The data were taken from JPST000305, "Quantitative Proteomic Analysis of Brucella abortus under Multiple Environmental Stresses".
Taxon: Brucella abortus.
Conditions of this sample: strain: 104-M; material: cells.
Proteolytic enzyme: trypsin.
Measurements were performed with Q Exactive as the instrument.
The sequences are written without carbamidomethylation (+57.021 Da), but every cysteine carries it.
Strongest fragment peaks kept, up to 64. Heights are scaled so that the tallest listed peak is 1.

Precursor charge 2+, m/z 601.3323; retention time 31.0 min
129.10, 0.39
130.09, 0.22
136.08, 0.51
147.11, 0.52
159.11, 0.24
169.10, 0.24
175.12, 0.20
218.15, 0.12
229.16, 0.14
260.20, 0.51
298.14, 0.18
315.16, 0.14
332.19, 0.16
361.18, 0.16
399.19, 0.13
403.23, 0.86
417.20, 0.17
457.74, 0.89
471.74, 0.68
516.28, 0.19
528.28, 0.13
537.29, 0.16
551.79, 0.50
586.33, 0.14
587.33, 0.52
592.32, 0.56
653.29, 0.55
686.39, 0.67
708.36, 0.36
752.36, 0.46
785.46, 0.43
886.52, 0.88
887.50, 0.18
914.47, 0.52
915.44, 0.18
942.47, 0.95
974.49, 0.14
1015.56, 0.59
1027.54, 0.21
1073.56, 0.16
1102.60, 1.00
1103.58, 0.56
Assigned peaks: nothing assigned
Candidate: not identified
Precursor neutral mass: 1200.650 Da